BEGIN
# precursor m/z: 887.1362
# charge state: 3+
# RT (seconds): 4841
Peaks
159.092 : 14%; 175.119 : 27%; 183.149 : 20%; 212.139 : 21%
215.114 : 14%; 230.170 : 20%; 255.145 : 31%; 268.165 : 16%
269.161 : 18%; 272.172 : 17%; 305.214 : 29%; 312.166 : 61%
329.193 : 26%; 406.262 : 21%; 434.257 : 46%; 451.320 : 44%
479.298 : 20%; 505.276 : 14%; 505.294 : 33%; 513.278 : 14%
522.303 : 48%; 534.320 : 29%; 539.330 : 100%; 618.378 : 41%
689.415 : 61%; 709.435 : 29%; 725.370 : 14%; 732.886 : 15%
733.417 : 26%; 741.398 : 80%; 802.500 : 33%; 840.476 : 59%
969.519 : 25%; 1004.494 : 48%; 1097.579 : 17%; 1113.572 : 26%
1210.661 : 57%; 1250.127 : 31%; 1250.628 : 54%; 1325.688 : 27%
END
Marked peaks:
- y(1), 175.119
- y(2), 272.172
- y(3), 329.193
- y(5), 539.330
- y(7), 709.435
- y(8), 840.476
- y(9), 969.519
- y(10), 1097.579
- y(11), 1210.661
- y(12), 1325.688
- y(13)++, 741.398
- y(20)++, 1113.572
- b(1), 434.257
- b(2), 505.294
- b(3), 618.378
- b(4), 689.415
- b(5), 802.500
- b(10)++, 725.370
- b(15)++, 1004.494
- y(2)-NH3, 255.145
- y(3)-NH3, 312.166
- y(5)-NH3, 522.303
- y(13)-NH3++, 732.886
- a(1), 406.262
- internal GIP, 268.165
- internal RDLQ, 513.278
- tag ion, 305.214
Candidate sequences:
1. [+304.2071]-EALALC[+57.0215]TDRDLQEMGIPLGPR (99%)
Molecular formula: C107[13C]7H192N30[15N]2O36S2
Calculated monoisotopic mass: 2658.3794 Da
Precursor error: +2.8 ppm
Bonds covered: 17 of 20
Measured neutral mass: 2658.387 Da
Order not fixed by the main ion series: C6-D8, P17-L18

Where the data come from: Organism: Rattus norvegicus. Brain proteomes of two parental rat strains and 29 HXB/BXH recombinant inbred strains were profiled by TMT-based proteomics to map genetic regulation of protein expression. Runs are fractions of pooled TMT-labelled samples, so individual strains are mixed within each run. Sample conditions: material: whole brain. The sample was digested using trypsin. Spectra were recorded on Orbitrap Fusion using HCD fragmentation.